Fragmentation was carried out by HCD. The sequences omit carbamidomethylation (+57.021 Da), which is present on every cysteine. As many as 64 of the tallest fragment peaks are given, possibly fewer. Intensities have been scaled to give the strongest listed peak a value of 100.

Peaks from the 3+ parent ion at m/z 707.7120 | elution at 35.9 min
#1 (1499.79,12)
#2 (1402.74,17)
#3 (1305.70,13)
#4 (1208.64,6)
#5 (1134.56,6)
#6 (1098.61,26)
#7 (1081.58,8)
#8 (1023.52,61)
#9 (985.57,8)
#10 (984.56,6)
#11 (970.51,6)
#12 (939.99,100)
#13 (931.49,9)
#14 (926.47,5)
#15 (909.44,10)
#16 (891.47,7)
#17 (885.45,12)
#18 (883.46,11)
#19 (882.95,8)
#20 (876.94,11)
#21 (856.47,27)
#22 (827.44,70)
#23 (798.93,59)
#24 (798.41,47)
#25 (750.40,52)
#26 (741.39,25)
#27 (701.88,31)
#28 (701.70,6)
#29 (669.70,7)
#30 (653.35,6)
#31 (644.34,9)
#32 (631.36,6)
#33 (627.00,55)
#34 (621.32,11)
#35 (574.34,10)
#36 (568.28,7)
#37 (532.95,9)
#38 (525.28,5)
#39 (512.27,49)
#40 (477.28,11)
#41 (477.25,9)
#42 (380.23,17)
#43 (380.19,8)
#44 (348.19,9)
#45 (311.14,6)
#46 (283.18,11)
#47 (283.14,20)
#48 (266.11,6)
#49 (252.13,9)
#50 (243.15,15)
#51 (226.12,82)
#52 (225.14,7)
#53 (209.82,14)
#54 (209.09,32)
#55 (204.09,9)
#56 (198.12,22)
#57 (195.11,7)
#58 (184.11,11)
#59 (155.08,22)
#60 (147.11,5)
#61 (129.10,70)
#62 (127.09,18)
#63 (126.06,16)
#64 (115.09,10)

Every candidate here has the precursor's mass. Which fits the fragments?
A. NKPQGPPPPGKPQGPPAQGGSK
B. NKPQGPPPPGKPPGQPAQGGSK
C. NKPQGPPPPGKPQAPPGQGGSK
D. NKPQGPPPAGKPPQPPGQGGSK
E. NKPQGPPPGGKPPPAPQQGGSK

A fits best. Ion types: b and y; matched: 23 for A, 21 for B, 21 for C, 14 for D and 14 for E.

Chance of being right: 99%
Peak assignments: 127.09 -> int(GP-CO); 129.10 -> y1-H2O; 147.11 -> y1; 155.08 -> int(GP); 195.11 -> int(PP); 225.14 -> b2-H2O; 226.12 -> b2-NH3; 243.15 -> b2; 252.13 -> int(GPP); 283.14 -> int(PQG); 283.18 -> int(PGK); 348.19 -> y4; 380.19 -> int(PQGP); 380.23 -> int(PPGK); 477.25 -> b10-NH3(2+); 477.28 -> int(PPPGK); 512.27 -> y11(2+); 525.28 -> b5; 627.00 -> y20(3+); 644.34 -> y7; 653.35 -> y14(2+); 669.70 -> y21(3+); 701.70 -> p-H2O(3+); 701.88 -> y15(2+); 741.39 -> y8; 750.40 -> y16(2+); 798.41 -> y9; 798.93 -> y17(2+); 827.44 -> y18(2+); 882.95 -> y19-NH3(2+); 883.46 -> y19-NH3(2+) M+1; 891.47 -> y19(2+); 909.44 -> y10-NH3; 926.47 -> y10; 939.99 -> y20(2+); 970.51 -> b10; 1023.52 -> y11; 1081.58 -> b11-NH3; 1098.61 -> b11; 1208.64 -> y13; 1305.70 -> y14; 1402.74 -> y15; 1499.79 -> y16